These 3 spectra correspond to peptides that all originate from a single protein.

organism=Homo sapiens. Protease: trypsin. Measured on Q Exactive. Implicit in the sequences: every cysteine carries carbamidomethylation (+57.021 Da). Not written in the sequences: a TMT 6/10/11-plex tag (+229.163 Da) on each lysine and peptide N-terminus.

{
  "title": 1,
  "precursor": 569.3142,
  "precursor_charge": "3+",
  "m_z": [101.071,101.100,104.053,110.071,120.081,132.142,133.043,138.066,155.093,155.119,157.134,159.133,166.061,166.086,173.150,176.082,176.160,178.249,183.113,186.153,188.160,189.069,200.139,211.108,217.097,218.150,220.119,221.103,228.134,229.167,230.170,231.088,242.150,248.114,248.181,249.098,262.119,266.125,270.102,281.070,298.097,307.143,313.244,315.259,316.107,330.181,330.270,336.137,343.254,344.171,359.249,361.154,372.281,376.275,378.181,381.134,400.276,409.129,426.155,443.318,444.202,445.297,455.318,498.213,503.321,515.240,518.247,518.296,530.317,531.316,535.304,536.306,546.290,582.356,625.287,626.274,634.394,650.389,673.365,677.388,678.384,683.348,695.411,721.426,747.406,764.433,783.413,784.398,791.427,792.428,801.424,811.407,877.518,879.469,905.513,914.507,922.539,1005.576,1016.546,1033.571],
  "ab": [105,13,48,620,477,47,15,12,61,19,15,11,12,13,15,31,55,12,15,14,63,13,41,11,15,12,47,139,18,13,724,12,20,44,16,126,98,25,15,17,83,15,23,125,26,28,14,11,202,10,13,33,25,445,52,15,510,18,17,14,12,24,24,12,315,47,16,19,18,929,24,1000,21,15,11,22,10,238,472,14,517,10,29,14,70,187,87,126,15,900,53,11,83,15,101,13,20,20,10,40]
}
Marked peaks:
y1 +K: 376.275
y2 +C: 536.306
y3 +H: 673.365
y4 +Q: 801.424
y5 +I: 914.507
b1 +L: 343.254
b2 +G: 400.276
b3 +M: 531.316
b4 +F: 678.384
b5 +N: 792.428
b6 +I: 905.513
b7 +Q: 1033.571
y1-NH3: 359.249
y2-H2O: 518.296
y4-H2O: 783.413
y4-NH3: 784.398
b7-NH3: 1016.546
a1: 315.259
a2: 372.281
a3: 503.321
a4: 650.389
a5: 764.433
a6: 877.518
a7: 1005.576
GM internal: 189.069
NI-CO internal: 200.139
NI internal: 228.134
IQ internal: 242.150
FN internal: 262.119
QH internal: 266.125
HC-CO internal: 270.102
HC internal: 298.097
GMF internal: 336.137
QHC internal: 426.155
immonium Q: 101.071
immonium M: 104.053
immonium H: 110.071
immonium F: 120.081
immonium C(cam): 133.043
tag ion: 230.170
Call: LGMFNIQHCK
Probability: 99%

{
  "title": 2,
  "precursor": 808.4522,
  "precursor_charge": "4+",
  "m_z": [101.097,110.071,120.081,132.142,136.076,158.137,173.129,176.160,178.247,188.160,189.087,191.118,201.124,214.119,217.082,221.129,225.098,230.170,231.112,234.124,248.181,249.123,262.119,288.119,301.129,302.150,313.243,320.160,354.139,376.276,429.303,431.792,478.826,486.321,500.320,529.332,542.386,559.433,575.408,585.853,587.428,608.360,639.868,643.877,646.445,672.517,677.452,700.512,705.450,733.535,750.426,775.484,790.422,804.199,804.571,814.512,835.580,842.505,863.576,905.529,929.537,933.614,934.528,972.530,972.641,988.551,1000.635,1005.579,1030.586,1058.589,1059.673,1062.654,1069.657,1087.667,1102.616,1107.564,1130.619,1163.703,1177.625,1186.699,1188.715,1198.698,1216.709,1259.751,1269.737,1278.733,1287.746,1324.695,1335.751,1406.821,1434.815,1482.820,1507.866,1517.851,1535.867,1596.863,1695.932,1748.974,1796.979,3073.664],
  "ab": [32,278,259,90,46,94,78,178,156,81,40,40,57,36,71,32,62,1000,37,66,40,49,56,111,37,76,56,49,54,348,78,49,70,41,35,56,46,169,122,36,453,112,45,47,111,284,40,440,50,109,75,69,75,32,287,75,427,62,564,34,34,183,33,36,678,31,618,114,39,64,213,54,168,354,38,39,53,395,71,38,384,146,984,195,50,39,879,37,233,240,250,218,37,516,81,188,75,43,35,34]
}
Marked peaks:
y1 +K: 376.276
y2 +K: 733.535
y3 +A: 804.571
y4 +E: 933.614
y5 +E: 1062.654
y6 +T: 1163.703
y7 +D: 1278.733
y7^2: 639.868
y8 +G: 1335.751
y9 +F: 1482.820
y10 +N: 1596.863
y11 +V: 1695.932
y12 +T: 1796.979
y13^2 +F: 972.530
b1 +K: 587.428
b2 +L: 700.512
b3 +Y: 863.576
b4 +H: 1000.635
b5 +S: 1087.667
b6 +E: 1216.709
b7 +A: 1287.746
b8 +F: 1434.815
b9 +T: 1535.867
b11 +VN: 1748.974
y10-NH3^2: 790.422
y16-NH3^2: 1107.564
b5-H2O: 1069.657
b6-H2O: 1198.698
b7-H2O: 1269.737
b9-H2O: 1517.851
a1: 559.433
a2: 672.517
a3: 835.580
a4: 972.641
a5: 1059.673
a6: 1188.715
a7: 1259.751
a8: 1406.821
a9: 1507.866
precursor-NH3^4: 804.199
TV-CO internal: 173.129
SE-CO internal: 189.087
TV internal: 201.124
VN internal: 214.119
SE internal: 217.082
FT-CO internal: 221.129
HS internal: 225.098
FT-H2O internal: 231.112
NF-CO internal: 234.124
FT internal: 249.123
NF internal: 262.119
SEA internal: 288.119
YH internal: 301.129
AFT-H2O internal: 302.150
AFT internal: 320.160
HSE internal: 354.139
AK internal: 429.303
immonium H: 110.071
immonium F: 120.081
immonium Y: 136.076
tag ion: 230.170
Call: KLYHSEAFTVNFGDTEEAKK
Probability: 99%

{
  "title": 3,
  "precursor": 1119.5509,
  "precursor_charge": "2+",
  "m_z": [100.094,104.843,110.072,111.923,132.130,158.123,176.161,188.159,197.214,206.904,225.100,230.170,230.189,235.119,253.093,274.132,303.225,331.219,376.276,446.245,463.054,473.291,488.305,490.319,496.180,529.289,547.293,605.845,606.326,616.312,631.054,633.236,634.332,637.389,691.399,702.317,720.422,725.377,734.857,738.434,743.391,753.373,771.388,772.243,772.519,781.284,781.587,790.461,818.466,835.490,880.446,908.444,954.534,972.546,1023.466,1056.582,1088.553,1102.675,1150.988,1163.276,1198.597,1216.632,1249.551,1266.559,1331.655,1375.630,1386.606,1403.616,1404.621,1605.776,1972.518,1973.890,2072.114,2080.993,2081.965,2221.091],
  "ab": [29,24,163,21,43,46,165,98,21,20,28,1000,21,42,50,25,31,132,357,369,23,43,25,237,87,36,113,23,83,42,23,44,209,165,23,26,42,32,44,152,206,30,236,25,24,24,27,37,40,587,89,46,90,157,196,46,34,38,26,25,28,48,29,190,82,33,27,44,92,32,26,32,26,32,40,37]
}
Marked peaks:
y1 +K: 376.276
y2 +N: 490.319
y3 +F: 637.389
y4 +T: 738.434
y5 +P: 835.490
y6 +H: 972.546
b1 +T: 331.219
b2 +D: 446.245
b3 +T: 547.293
b4 +S: 634.332
b5 +H: 771.388
b6 +H: 908.444
b7 +D: 1023.466
b9 +QD: 1266.559
b10 +H: 1403.616
b10^2: 702.317
y2-NH3: 473.291
y4-H2O: 720.422
y5-NH3: 818.466
y6-H2O: 954.534
y8-NH3: 1198.597
b4-H2O: 616.312
b5-H2O: 753.373
a1: 303.225
a4: 606.326
a5: 743.391
a6: 880.446
SH internal: 225.100
HP internal: 235.119
HD internal: 253.093
HDQD internal: 496.180
immonium H: 110.072
tag ion: 230.170
Call: TDTSHHDQDHPTFNK
Probability: 99%

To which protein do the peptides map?
Alpha-1-antitrypsin (SERPINA1, P01009).

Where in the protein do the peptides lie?
TDTSHHDQDHPTFNK (35-49), KLYHSEAFTVNFGDTEEAKK (160-179), LGMFNIQHCK (248-257).

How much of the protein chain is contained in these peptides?
The protein has 418 residues and they cover 45 of them (11%).